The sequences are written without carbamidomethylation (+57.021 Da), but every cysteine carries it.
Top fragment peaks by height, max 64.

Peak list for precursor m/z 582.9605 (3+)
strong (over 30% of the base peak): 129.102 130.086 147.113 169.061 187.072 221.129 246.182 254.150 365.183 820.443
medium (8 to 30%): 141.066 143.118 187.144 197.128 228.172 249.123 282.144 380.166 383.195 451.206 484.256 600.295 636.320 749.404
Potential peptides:
1) EGLTFANGHALTSSDVK (prob. 0.90)
Elemental formula: C75H119N21O27
Intensity explained: 80%
Bond coverage: 6 of 16
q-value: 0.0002
Neutral mass: 1745.860 Da
Order not fixed by the main ion series: E1-G2, L3-H9, T12-D15
Peak identities: 129.102 is y1-H2O, 130.086 is y1-NH3, 147.113 is y1, 169.061 is b2-H2O, 187.072 is b2, 221.129 is internal TF-CO, 228.172 is y2-H2O, 246.182 is y2, 249.123 is internal TF, 282.144 is b3-H2O, 380.166 is internal ANGH, 383.195 is b4-H2O, 636.320 is y6, 749.404 is y7, 820.443 is y8

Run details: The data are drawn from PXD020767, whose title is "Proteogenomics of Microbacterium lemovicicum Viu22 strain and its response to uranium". Sampled organism(s): Microbacterium sp. LEw-1055. Sample conditions: strain: Viu22. Protease used: trypsin. Analysis was carried out on Q Exactive HF.